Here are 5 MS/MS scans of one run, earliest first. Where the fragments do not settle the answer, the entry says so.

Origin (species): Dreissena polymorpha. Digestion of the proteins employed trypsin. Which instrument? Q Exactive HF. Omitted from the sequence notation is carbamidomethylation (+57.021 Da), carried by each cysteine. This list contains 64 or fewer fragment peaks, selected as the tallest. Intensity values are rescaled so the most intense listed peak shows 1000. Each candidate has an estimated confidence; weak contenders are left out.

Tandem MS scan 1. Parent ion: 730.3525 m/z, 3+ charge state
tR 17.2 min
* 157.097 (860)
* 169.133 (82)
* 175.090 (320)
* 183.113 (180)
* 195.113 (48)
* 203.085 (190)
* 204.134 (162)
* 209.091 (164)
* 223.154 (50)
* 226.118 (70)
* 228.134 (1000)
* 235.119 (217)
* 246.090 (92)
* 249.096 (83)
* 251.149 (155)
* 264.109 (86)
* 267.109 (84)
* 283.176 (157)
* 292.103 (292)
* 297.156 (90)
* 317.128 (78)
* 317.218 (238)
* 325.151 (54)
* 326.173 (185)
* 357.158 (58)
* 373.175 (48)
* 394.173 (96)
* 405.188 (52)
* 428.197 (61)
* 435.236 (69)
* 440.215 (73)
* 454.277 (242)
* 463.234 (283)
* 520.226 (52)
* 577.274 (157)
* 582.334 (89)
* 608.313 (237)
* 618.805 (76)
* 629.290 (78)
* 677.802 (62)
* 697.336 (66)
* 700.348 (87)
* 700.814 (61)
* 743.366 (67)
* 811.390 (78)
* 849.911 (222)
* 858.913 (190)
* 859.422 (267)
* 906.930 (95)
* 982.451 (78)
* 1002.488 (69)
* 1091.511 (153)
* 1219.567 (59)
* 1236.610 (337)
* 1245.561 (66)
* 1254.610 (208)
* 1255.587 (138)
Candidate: GVAM(+15.99)NPVEHPHGGGNHQHIGK [low, 50%]; else GVAMNPVEHPHGGGNH(+15.99)QHIGK [very low, 25%]; else GVAMNPVEHPH(+15.99)GGGNHQHIGK [very low, 10%]
From protein: Large ribosomal subunit protein uL2 (DPMN_139097, A0A9D4G8E8)
Annotation (first sequence): {"228.134": "b3", "157.097": "b2", "454.277": "y4", "317.218": "y3", "326.173": "internal-PVE", "204.134": "y2", "582.334": "y5", "440.215": "internal-NPVE", "697.336": "internal-PVEHPH", "357.158": "b4-H2O", "520.226": "internal-PHGGGN"}

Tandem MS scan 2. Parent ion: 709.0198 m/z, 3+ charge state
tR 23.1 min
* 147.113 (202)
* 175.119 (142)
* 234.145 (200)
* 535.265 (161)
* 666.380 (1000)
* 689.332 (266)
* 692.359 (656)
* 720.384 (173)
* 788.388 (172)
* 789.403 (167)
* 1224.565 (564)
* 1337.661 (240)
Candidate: AKDTCIVISGESGSGKTEASK [high, 90%]
Formula: C86H149N25O35S
Monoisotopic mass: 2124.0369 Da
Error: +0.3 ppm
Intensity explained: 54%
From protein: Myosin ID (DPMN_061933, A0A9D4HHM2)
Annotation: {"1224.565": "y13", "689.332": "b6", "1337.661": "y14", "147.113": "y1", "234.145": "y2", "720.384": "y7", "788.388": "b7", "789.403": "y8-H2O", "535.265": "y5"}

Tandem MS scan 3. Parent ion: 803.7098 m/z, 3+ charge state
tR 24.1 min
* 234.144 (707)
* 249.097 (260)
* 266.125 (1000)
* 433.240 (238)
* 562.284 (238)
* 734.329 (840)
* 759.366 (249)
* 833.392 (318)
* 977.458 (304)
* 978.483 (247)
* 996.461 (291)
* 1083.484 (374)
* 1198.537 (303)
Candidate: HQGVMVGMGLKDCYVGDEAQSK [high, 90%]
Formula: C100H161N29O34S3
Monoisotopic mass: 2408.0923 Da
Error: +6.3 ppm
Intensity explained: 72%
From protein: Actin (DPMN_090914, A0A9D4L0N4)
Annotation: {"266.125": "b2", "734.329": "y7", "234.144": "y2", "833.392": "y8", "996.461": "y9", "249.097": "b2-NH3", "433.240": "y4", "562.284": "y5"}

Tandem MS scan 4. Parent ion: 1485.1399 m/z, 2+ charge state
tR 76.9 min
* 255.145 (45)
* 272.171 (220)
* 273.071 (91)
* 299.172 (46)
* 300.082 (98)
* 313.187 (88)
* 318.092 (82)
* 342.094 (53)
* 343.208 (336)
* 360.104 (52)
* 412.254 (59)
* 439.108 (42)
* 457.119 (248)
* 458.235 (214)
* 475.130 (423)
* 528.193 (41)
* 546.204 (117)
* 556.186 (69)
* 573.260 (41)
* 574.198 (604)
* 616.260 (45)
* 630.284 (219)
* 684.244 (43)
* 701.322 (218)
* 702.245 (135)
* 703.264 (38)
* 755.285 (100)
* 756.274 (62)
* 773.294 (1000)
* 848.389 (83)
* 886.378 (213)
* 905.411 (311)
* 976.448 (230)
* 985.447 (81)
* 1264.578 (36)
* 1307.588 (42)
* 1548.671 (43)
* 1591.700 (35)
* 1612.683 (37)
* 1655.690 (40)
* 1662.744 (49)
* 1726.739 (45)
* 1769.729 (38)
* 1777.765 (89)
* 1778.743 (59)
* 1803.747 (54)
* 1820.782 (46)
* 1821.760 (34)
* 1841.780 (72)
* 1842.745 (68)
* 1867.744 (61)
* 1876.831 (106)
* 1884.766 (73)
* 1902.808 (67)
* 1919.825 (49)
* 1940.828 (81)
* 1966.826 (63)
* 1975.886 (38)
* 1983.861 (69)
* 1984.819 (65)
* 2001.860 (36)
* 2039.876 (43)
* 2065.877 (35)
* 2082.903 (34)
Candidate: (+42.01)-CDEDVAALVIDNGSGM(+15.99)CKAGFAGDDAPR [high, 90%]
Formula: C120H189N35O47S3
Monoisotopic mass: 2968.2637 Da
Error: +0.5 ppm
Intensity explained: 30%
From protein: Cytoplasmic actin (DPMN_085242, O76784)
Annotation: {"343.208": "y3", "905.411": "y9", "976.448": "y10", "272.171": "y2", "630.284": "y6", "701.322": "y7", "458.235": "y4", "1777.765": "y18-CH4SO", "848.389": "y8", "342.094": "internal-DED-H2O", "360.104": "internal-DED", "255.145": "y2-NH3", "1726.739": "y17", "573.260": "y5", "1612.683": "y16", "1264.578": "y12"}

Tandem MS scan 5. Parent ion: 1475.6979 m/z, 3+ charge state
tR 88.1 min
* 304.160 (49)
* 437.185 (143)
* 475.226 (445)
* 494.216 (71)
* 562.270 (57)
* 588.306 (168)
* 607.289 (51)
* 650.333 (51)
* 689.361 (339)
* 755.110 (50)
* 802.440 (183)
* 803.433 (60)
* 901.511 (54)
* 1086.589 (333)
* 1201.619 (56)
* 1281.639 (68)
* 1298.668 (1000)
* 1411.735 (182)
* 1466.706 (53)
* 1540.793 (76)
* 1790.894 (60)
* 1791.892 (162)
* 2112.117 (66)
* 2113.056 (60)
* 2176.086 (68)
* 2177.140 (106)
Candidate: LCYAALDFEQEM(+15.99)EVAAKSSTVEKSYEMPDGQVITIGNER [low, 60%]; else LCYAALDFEQEMEVAAKSSTVEKSYEM(+15.99)PDGQVITIGNER [very low, 30%]
From protein: Actin (DPMN_005375, A0A9D4MT48)
Annotation (first sequence): {"1298.668": "y12", "475.226": "y4", "689.361": "y6", "1086.589": "y10", "802.440": "y7", "588.306": "y5", "437.185": "b3", "1281.639": "y12-NH3", "1201.619": "y11", "901.511": "y8", "304.160": "y2"}